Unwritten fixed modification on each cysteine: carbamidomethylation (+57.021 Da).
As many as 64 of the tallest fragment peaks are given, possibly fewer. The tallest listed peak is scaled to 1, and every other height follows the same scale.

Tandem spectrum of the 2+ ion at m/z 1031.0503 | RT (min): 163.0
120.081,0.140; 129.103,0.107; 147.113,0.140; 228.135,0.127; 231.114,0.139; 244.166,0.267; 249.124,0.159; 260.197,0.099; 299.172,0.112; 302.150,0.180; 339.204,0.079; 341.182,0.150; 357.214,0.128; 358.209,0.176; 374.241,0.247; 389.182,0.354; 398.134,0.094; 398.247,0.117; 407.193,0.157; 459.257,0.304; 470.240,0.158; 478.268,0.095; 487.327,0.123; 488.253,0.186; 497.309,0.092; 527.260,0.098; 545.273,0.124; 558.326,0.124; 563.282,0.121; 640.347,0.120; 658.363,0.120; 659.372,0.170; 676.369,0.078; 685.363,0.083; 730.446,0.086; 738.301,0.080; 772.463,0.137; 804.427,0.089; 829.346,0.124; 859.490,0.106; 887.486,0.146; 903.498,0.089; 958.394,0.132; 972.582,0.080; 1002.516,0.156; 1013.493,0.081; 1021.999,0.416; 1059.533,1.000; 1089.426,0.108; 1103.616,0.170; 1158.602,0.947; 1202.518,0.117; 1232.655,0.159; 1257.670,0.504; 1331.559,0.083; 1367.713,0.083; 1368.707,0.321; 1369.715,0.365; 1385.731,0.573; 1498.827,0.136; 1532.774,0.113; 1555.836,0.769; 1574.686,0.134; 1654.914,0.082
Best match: FTASVGIQVVGDDLTVTNPK
Confidence in the match: very high
Matched intensity: 73%
Bonds covered: 17 of 19
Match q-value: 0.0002
Measured neutral mass: 2060.086 Da
Residues whose order the peaks leave open: F1-T2, A3-S4
Fragment assignments: {"Imm-F": 120.081, "y1-H2O": 129.103, "y1": 147.113, "int QV": 228.135, "b2-H2O": 231.114, "y2": 244.166, "b2": 249.124, "int GIQ": 299.172, "b3-H2O": 302.150, "y3-NH3": 341.182, "int SVGI": 357.214, "y3": 358.209, "b4-H2O": 389.182, "b4": 407.193, "y4": 459.257, "b5-H2O": 488.253, "b6-H2O": 545.273, "y5": 558.326, "b6": 563.282, "b7-H2O": 658.363, "y6": 659.372, "b7": 676.369, "y7": 772.463, "b8": 804.427, "y8": 887.486, "b9": 903.498, "y9": 1002.516, "y10": 1059.533, "y11": 1158.602, "y12": 1257.670, "y13-H2O": 1367.713, "y13-NH3": 1368.707, "y13-NH3 13C": 1369.715, "y13": 1385.731, "y14": 1498.827, "y15": 1555.836, "y16": 1654.914}

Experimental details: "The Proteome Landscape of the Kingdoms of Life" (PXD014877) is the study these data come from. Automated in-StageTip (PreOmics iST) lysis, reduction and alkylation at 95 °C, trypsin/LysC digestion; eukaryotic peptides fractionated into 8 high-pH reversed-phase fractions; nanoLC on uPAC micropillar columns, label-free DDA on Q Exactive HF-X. Recorded for this sample: organism: Gallus gallus; fraction: high-pH fraction 7. The digest was prepared with trypsin. Fragmentation used: HCD.